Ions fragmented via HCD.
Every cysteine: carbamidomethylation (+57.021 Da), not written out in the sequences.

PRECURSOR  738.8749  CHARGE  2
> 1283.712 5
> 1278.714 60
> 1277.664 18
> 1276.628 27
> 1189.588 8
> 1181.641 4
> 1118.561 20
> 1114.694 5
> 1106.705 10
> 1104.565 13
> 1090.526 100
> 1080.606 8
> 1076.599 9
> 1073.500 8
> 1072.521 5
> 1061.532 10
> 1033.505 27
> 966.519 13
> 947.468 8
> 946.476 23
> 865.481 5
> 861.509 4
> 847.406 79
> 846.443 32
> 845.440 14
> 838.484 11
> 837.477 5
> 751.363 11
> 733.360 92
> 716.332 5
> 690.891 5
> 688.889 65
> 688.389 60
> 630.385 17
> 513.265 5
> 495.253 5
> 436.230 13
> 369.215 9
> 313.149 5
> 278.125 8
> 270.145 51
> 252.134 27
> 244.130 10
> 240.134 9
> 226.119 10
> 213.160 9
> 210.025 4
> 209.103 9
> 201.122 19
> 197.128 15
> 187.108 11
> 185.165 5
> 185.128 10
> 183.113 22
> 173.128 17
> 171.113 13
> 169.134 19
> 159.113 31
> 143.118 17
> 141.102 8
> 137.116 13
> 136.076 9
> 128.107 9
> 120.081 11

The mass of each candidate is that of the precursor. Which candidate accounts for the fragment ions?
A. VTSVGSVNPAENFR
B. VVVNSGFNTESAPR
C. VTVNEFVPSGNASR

VTSVGSVNPAENFR, labeled A.

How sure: confident, 99%
What each peak is:
120.08: imm(F)
159.11: int SV-CO
173.13: a2
183.11: b2-H2O
187.11: int SV
201.12: b2
226.12: int SVG-H2O
244.13: int SVG
270.15: b3-H2O
369.22: b4-H2O
436.23: y3
513.27: b6-H2O
716.33: y6-NH3
733.36: y6
847.41: y7
946.48: y8
1033.51: y9
1072.52: y10-H2O
1073.50: y10-NH3
1090.53: y10
1189.59: y11
1276.63: y12